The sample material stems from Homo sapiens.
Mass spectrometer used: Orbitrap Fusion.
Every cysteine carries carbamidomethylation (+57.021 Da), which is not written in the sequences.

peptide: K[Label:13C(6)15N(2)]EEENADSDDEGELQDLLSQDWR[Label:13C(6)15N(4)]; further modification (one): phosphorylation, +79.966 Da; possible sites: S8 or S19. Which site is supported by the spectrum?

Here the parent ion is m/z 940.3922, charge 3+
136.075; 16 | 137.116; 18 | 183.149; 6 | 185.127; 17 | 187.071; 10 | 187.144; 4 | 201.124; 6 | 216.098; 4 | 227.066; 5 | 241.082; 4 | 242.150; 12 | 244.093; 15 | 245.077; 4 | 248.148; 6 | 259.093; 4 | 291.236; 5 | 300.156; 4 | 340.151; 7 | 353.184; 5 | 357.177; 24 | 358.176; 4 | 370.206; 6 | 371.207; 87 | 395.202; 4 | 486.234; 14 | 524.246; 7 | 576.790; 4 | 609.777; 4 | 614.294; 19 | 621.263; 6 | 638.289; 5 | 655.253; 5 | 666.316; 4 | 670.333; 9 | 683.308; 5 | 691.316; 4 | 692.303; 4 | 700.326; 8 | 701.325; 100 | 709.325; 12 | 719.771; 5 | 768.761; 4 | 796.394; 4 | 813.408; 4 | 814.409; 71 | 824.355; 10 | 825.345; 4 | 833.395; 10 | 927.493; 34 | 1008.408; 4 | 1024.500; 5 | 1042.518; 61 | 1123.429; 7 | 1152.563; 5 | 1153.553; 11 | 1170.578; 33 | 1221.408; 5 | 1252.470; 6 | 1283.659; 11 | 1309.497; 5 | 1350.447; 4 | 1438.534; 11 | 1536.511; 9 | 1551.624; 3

The site is S8: K[Label:13C(6)15N(2)]EEENADS[Phospho]DDEGELQDLLSQDWR[Label:13C(6)15N(4)]. Supporting ion data: y5 at 701.325, y6 at 814.409 and y8 at 1042.518. Fit: S8, not S19.

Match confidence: confident
Peak assignments:
m/z 185.127: y1
m/z 187.071: int. AD
m/z 201.124: int. LS
m/z 216.098: int. SQ
m/z 227.066: int. DE-H2O
m/z 241.082: int. EE-H2O
m/z 242.150: int. LQ
m/z 244.093: int. EN
m/z 245.077: int. DE
m/z 248.148: b2-H2O
m/z 259.093: int. EE
m/z 300.156: int. GEL
m/z 357.177: int. LQD
m/z 358.176: int. LQD iso1
m/z 371.207: y2
m/z 395.202: b3
m/z 486.234: y3
m/z 524.246: b4
m/z 576.790: y9-H2O 2+
m/z 614.294: y4
m/z 621.263: b5-NH3
m/z 638.289: b5
m/z 655.253: b12-H3PO4 2+
m/z 683.308: y5-H2O
m/z 691.316: b6-H2O
m/z 692.303: b6-NH3
m/z 701.325: y5
m/z 709.325: b6
m/z 719.771: b13-H3PO4 2+
m/z 768.761: b13 2+
m/z 796.394: y6-H2O
m/z 814.409: y6
m/z 824.355: b7
m/z 825.345: b7 iso1
m/z 927.493: y7
m/z 1008.408: b9-H3PO4
m/z 1024.500: y8-H2O
m/z 1042.518: y8
m/z 1123.429: b10-H3PO4
m/z 1152.563: y9-H2O
m/z 1153.553: y9-NH3
m/z 1170.578: y9
m/z 1221.408: b10
m/z 1252.470: b11-H3PO4
m/z 1283.659: y10
m/z 1309.497: b12-H3PO4
m/z 1350.447: b11
m/z 1438.534: b13-H3PO4
m/z 1536.511: b13
m/z 1551.624: b14-H3PO4